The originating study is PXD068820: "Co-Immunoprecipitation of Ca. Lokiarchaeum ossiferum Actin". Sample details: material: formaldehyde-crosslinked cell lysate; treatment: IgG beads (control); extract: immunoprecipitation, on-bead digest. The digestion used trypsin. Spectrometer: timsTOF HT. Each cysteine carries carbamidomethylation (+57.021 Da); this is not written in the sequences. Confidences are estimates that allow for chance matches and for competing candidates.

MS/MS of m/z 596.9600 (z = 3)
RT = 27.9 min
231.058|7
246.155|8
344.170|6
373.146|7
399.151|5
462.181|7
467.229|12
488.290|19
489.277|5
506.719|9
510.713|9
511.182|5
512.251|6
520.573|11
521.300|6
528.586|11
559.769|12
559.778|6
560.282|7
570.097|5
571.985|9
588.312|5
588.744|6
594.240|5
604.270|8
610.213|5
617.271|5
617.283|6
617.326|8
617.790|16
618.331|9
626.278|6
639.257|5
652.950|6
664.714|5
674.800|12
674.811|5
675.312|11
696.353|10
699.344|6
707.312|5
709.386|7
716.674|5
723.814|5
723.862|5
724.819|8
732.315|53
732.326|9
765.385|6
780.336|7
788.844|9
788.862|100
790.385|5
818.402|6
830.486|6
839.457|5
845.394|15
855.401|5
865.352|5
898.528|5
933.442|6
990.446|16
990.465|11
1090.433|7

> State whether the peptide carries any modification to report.
No, none.

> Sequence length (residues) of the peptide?
It has 16 residues.

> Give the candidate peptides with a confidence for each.
VIIDDDKGDNSEIEAR [0.99]

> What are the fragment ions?
788.862 [y(14)^2+], 732.315 [y(13)^2+], 488.290 [y(4)], 990.446 [y(9)], 845.394 [y(15)^2+], 674.800 [y(12)^2+], 617.326 [y(5)], 246.155 [y(2)], 560.282 [y(10)^2+ iso1], 780.336 [y(14)-NH3^2+], 559.778 [y(10)^2+], 344.170 [y(6)-NH3^2+], 818.402 [y(7)], 617.283 [y(11)^2+], 933.442 [y(8)], 723.814 [y(13)-NH3^2+]